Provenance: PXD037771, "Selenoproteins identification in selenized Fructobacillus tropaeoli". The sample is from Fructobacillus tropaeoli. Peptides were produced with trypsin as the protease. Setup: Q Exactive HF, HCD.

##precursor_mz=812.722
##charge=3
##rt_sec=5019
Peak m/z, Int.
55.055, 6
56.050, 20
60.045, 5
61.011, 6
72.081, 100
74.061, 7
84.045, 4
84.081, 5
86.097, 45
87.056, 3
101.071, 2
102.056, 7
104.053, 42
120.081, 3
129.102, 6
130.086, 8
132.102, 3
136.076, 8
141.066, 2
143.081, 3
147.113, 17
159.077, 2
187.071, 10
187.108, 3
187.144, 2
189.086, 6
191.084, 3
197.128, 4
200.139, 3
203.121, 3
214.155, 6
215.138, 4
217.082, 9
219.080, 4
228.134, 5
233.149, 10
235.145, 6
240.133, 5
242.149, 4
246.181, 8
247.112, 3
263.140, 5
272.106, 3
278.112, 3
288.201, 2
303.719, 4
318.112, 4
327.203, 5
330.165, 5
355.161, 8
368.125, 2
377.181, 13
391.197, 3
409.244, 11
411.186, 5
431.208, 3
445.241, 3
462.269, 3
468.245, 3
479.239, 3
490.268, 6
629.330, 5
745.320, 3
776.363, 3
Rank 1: QLGEMGELVASMVSEVM(+15.99)GYYVK [85%]; QLGEMGELVASM(+15.99)VSEVMGYYVK [5%]
Modified residues: oxidation on M17
Molecular formula: C106H170N24O35S3
Cleavages seen: 7 of 21
Taxon: Fructobacillus tropaeoli
Measured neutral mass: 2435.144 Da
Residues the ladder does not order: Q1-L2, G3-E7, L8-V16, G18-Y19
Peaks accounted for (first sequence):
60.045: immonium S
72.081: immonium V
74.061: y1^2+
84.045: immonium E-H2O
84.081: immonium K-NH3
86.097: immonium L/I
101.071: a1
102.056: immonium E
104.053: immonium M
129.102: y1-H2O
130.086: y1-NH3
136.076: immonium Y
141.066: internal AS-H2O
147.113: y1
159.077: internal AS
187.071: internal GE
187.108: internal VS
189.086: internal SE-CO
191.084: internal SM-CO
214.155: a2
217.082: internal SE
219.080: internal SM
235.145: internal YV-CO
242.149: b2
246.181: y2
247.112: internal VM(+15.99)
263.140: internal YV
318.112: internal GEM
368.125: internal M(+15.99)GY
409.244: y3
411.186: b4-NH3
629.330: y5
745.320: b7
776.363: y6